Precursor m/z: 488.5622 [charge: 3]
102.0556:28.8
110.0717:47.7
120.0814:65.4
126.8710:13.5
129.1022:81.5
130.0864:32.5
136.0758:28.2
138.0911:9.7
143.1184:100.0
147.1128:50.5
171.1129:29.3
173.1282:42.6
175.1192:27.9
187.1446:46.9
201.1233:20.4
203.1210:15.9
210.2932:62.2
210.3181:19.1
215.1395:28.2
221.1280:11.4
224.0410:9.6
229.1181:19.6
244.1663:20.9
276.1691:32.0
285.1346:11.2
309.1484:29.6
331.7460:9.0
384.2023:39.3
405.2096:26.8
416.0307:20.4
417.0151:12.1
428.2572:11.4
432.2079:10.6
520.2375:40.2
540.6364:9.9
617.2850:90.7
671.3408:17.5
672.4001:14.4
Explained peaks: 175.1192: y1, 276.1691: y2, 405.2096: y3, 520.2375: y4, 617.2850: y5, 309.1484: y5²⁺, 384.2023: b3, 102.0556: immonium E, 110.0717: immonium H, 120.0814: immonium F
Peptide: VFHFMGQPDETR (0.99)
Calculated monoisotopic mass: 1462.6663 Da
Precursor mass error: -1.1 ppm
Explained intensity: 36%
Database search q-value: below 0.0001
From protein: 4-deoxy-L-threo-5-hexosulose-uronate ketol-isomerase (kduI, P50843)
Protein's organism: Bacillus subtilis
Measured neutral mass: 1462.665 Da
Order not fixed by the main ion series: V1-H3, F4-Q7

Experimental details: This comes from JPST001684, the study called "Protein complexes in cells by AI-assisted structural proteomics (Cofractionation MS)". This sample is of Bacillus subtilis subsp. subtilis str. 168 origin. Experimental condition: strain: 168. Enzyme: trypsin. Which instrument? Q Exactive.